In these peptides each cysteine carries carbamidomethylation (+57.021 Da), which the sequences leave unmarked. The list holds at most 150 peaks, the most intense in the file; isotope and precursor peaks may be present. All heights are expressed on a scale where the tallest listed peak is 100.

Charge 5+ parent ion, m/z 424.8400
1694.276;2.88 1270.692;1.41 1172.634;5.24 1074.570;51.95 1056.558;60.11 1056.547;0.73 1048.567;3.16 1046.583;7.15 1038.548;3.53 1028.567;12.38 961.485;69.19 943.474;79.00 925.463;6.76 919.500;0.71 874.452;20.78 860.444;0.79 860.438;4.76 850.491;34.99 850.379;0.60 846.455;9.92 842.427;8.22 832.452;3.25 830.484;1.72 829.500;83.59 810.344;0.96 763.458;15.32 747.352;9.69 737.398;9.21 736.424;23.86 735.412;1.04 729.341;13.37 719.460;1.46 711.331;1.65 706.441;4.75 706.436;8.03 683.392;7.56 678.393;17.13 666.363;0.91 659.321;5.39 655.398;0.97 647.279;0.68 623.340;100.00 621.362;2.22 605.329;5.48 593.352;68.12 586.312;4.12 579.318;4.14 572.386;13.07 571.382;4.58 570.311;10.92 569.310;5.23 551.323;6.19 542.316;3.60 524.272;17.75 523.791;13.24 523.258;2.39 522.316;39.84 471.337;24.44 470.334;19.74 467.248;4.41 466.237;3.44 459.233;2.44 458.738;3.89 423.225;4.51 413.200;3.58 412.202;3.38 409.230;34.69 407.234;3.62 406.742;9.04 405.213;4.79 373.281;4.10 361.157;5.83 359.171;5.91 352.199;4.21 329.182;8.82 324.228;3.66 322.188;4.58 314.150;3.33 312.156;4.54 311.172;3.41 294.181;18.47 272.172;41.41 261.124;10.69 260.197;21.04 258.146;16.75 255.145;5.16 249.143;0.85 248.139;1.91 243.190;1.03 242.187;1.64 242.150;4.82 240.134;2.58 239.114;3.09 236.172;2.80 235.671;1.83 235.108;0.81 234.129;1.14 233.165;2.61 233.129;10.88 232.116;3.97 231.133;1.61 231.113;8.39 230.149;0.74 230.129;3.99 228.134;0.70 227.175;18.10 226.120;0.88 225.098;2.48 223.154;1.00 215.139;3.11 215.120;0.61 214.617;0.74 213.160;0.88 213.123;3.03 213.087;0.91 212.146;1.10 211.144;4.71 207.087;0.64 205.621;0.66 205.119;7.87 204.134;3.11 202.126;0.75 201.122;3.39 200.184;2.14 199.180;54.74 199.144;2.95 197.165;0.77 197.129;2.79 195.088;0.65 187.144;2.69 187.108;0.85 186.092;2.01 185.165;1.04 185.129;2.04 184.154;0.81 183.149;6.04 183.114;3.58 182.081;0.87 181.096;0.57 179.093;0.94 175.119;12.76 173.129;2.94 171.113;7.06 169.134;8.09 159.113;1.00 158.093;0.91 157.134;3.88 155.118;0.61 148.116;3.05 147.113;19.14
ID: LTHSINAHSLPVSGLALHPR
Probability: 99%
PTMs: none; Monoisotopic mass: 2119.1651 Da; Error: -0.7 ppm; Taxon: Nematostella vectensis; Neutral mass: 2119.164 Da; Residues whose order the peaks leave open: L1-T2, S4-N6
What each peak is:
| m/z | ion |
|---|---|
| 943.474 | b9-H2O |
| 961.485 | b9 |
| 593.352 | y5 |
| 1056.558 | b10-H2O |
| 1074.570 | b10 |
| 272.172 | y2 |
| 522.316 | y4 |
| 850.491 | y8 |
| 409.230 | y3 |
| 874.452 | b8 |
| 258.146 | internal SGL |
| 763.458 | y7 |
| 175.119 | y1 |
| 846.455 | a8 |
| 737.398 | b7 |
| 329.182 | internal SGLA |
| 706.436 | y6 |
| 205.119 | y3^2+ |
| 683.392 | y13-H2O^2+ |
| 171.113 | internal GL |
| 183.149 | internal LP-CO |
| 255.145 | y2-NH3 |
| 242.150 | internal GLA |
| 211.144 | internal LP |
| 322.188 | internal ALH |
| 352.199 | b3 |
| 586.312 | b11^2+ |
| 157.134 | internal LA-CO |
| 183.114 | internal SI-H2O |
| 201.122 | internal SI |
| 215.139 | b2 |
| 239.114 | internal TH |
| 173.129 | internal SI-CO |
| 197.129 | b2-H2O |
| 187.144 | a2 |
| 240.134 | internal SGL-H2O |
| 225.098 | internal HS |
| 185.129 | internal LA |
| 1270.692 | b12 |
| 212.146 | internal LP 13C |
| 159.113 | internal VS-CO |
| 158.093 | y1-NH3 |
| 666.363 | b6 |
| 187.108 | internal VS |
| 184.154 | internal LP-CO 13C |
| 202.126 | internal SI 13C |
| 228.134 | internal IN |
| 205.621 | y3^2+ 13C |
| 207.087 | internal HS-H2O |

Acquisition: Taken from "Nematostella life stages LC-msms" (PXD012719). Origin (species): Nematostella vectensis. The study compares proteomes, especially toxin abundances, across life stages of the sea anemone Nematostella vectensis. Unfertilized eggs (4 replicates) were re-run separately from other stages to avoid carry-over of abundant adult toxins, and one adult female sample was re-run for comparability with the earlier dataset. The digest was prepared with trypsin. Run on Q Exactive. Fragments with a clear isotope pattern were recalculated as singly charged ions.